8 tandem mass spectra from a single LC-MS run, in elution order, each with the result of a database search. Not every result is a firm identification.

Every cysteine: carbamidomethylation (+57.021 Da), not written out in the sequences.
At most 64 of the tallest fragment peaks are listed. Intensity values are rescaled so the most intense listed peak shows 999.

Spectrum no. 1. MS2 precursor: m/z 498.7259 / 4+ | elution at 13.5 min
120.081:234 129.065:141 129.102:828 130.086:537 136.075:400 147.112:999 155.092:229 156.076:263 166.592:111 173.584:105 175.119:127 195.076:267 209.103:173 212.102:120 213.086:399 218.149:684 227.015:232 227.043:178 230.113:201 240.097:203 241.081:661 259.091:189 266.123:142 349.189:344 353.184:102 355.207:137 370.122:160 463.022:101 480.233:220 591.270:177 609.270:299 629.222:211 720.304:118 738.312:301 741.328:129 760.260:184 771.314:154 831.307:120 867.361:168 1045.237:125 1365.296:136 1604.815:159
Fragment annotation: no ion series assigned
Sequence: no reliable match

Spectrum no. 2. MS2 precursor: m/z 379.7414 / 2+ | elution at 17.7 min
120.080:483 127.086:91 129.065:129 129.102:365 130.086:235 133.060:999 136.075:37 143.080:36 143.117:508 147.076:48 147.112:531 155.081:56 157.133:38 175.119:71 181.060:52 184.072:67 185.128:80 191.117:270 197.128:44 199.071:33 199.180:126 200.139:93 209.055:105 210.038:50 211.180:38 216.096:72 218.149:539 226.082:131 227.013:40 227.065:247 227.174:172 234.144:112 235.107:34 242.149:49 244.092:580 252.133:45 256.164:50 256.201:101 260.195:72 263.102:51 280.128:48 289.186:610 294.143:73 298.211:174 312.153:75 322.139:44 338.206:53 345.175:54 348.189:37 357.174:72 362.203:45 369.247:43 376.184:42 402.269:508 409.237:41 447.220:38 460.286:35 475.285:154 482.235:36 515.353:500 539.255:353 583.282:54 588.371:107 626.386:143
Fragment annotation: no ion series assigned
Sequence: not identified

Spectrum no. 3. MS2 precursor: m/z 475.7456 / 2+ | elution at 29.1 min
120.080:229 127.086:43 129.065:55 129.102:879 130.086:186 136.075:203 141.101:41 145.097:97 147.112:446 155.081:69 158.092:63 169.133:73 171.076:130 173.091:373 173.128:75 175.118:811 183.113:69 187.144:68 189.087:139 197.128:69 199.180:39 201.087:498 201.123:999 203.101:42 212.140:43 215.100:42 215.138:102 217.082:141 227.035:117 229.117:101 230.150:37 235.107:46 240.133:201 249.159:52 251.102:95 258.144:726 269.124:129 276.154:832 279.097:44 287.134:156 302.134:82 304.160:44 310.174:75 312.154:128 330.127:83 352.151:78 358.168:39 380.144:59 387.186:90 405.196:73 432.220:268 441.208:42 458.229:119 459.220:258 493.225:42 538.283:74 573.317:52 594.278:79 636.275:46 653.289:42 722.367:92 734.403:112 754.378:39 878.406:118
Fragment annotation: no ion series assigned
Sequence: no confident match

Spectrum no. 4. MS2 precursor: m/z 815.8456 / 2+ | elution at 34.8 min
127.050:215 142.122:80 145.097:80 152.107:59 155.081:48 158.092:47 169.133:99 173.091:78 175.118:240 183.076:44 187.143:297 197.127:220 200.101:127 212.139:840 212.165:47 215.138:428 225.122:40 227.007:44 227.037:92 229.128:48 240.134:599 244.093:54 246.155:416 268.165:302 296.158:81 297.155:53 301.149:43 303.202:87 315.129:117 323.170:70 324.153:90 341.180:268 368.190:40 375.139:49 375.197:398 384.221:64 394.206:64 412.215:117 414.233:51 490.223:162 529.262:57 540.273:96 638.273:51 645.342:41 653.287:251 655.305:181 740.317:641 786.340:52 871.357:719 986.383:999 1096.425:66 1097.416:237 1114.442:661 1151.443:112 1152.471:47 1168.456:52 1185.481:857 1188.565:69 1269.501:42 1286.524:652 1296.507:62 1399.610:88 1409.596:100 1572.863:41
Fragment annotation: no ion series assigned
Sequence: none found

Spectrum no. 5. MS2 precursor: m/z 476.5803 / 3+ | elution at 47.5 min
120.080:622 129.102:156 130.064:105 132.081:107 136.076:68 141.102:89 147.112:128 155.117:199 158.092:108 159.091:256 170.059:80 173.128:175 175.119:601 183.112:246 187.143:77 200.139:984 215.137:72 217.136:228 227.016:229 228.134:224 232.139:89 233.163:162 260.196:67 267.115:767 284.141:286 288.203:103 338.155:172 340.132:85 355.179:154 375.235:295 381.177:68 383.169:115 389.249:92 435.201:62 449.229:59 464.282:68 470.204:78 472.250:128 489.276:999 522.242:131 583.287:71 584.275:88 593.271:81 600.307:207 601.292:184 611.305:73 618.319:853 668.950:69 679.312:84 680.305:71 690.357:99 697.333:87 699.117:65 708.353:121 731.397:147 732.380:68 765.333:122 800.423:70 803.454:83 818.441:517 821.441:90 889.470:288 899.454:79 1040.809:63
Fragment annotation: no ion series assigned
Sequence: none found

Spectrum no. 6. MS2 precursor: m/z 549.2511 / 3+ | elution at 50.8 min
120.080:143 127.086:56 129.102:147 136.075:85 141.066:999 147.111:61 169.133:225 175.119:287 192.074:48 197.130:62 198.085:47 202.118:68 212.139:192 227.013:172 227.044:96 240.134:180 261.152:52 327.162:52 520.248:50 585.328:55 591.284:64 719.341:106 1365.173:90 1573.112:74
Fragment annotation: no ion series assigned
Sequence: no peptide assigned

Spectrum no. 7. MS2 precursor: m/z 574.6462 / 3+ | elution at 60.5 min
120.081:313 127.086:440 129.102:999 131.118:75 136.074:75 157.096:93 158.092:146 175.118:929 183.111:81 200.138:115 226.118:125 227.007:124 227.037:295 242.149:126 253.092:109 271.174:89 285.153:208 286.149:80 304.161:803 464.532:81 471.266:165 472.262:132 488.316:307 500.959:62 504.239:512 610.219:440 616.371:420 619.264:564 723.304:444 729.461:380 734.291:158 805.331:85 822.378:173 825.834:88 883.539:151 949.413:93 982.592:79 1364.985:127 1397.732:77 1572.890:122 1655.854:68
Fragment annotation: no ion series assigned
Sequence: no reliable match

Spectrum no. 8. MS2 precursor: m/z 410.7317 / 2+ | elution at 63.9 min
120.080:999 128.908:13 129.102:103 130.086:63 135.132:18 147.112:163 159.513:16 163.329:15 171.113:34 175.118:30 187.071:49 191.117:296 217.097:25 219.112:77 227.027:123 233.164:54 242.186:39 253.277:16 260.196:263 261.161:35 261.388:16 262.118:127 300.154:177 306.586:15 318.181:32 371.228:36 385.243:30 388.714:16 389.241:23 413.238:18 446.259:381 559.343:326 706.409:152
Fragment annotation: 147.11 y1 | 260.20 y2 | 446.26 y4 | 559.34 y5 | 262.12 b3 | 129.10 y1-18 | 130.09 y1-17 | 242.19 y2-18 | 171.11 internal GL | 187.07 internal EG | 300.15 internal GLE | 413.24 internal LEGL | 120.08 imm F
Sequence: FGGLEGLK
ID confidence: 0.30
Close rivals: FGGLGELK 0.10

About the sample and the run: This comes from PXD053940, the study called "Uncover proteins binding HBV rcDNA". Biological source: Homo sapiens. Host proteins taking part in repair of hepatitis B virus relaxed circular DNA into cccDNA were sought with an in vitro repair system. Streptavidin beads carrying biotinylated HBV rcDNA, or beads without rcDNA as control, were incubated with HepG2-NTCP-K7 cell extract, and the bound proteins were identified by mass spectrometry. The proteins underwent trypsin digestion. Instrument: Orbitrap Exploris 480 (fragmentation by HCD).